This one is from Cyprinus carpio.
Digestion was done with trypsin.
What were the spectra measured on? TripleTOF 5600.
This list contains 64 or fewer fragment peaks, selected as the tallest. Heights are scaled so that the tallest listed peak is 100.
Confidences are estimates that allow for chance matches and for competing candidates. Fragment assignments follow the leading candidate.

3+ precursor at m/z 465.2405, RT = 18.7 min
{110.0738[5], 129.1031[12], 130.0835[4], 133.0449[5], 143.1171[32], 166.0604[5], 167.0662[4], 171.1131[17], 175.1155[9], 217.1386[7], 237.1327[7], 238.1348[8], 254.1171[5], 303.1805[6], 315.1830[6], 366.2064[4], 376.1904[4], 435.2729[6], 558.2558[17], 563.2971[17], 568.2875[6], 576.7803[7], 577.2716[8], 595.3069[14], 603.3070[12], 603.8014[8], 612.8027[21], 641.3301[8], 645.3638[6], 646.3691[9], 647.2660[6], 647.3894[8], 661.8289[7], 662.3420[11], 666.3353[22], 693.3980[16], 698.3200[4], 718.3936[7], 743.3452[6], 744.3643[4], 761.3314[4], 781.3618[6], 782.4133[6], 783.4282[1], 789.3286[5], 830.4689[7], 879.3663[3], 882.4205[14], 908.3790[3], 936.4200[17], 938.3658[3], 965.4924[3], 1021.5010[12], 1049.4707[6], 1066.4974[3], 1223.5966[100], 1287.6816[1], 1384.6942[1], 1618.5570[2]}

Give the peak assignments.
175.12 y1 +R
435.27 y3 +FI
595.31 y4 +C(+57.02)
666.34 y5 +A
781.36 y6 +D
882.42 y7 +T
576.78 y9 2+ +NR
1223.60 y10 +A
661.83 y11 2+ +V
171.11 b2 +AV
1021.50 y8-NH3
603.31 y10-H2O 2+
143.12 a2

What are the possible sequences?
AVANRTDAC(+57.02)FIR
Match confidence: 0.99

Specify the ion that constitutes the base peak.
The annotation at m/z 1223.5966 is y10, which stands for the last 10 residues (ANRTDACFIR), charge 1+.